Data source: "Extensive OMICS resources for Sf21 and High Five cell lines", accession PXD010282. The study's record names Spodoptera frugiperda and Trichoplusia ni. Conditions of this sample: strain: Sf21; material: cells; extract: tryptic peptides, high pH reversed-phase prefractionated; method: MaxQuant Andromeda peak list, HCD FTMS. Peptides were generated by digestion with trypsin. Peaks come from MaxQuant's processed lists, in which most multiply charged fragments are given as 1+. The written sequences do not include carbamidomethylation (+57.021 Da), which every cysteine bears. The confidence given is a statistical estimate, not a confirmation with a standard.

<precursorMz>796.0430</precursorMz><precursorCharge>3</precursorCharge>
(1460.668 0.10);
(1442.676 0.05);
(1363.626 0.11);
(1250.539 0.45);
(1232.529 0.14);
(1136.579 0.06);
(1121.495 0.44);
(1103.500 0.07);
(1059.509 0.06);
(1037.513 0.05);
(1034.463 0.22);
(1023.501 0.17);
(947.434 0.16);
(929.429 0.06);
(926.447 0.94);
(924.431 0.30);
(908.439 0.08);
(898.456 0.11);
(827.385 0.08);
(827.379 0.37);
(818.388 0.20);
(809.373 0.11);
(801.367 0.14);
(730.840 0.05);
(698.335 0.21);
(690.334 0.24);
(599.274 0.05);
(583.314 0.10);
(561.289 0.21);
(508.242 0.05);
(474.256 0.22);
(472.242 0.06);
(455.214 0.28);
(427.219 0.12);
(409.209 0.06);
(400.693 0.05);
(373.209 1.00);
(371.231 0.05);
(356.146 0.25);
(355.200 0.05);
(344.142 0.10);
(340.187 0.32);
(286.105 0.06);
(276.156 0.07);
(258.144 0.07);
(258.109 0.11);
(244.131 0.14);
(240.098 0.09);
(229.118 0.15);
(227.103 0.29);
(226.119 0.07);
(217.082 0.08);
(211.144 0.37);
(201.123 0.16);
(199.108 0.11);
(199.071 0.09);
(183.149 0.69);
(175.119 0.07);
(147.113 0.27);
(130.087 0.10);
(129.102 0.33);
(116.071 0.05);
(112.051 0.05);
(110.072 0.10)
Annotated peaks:
147.113	y1
276.156	y2
373.209	y3
474.256	y4
561.289	y5
690.334	y6
818.388	y7
947.434	y8
1034.463	y9
1121.495	y10
1250.539	y11
1363.626	y12
1460.668	y13
730.840	y13++
229.118	b2
344.142	b3
472.242	b4
698.335	b6
827.379	b7
926.447	b8
1023.501	b9
1136.579	b10
129.102	y1-H2O
130.087	y1-NH3
258.144	y2-H2O
355.200	y3-H2O
801.367	y7-NH3
400.693	y7-H2O++
929.429	y8-H2O
1232.529	y11-H2O
1442.676	y13-H2O
455.214	b4-NH3
809.373	b7-H2O
908.439	b8-H2O
201.123	a2
898.456	a8
183.149	internal PI-CO
199.071	internal ES-H2O
199.108	internal TP
211.144	internal PI
217.082	internal ES
227.103	internal PE
240.098	internal EQ-H2O
244.131	internal DK
258.109	internal EQ
340.187	internal PIE
356.146	internal PEE
427.219	internal PIES
Top candidate: VEDKPEEVPIESSEQESTPEK (prob. 0.99)
Mods: none; Molecular formula: C100H160N24O43; Calculated mass: 2385.1071 Da; Mass error: +0.0 ppm; Intensity explained: 89%; Observed mass: 2385.107 Da; Order taken from the database: V1-E2, P5-E6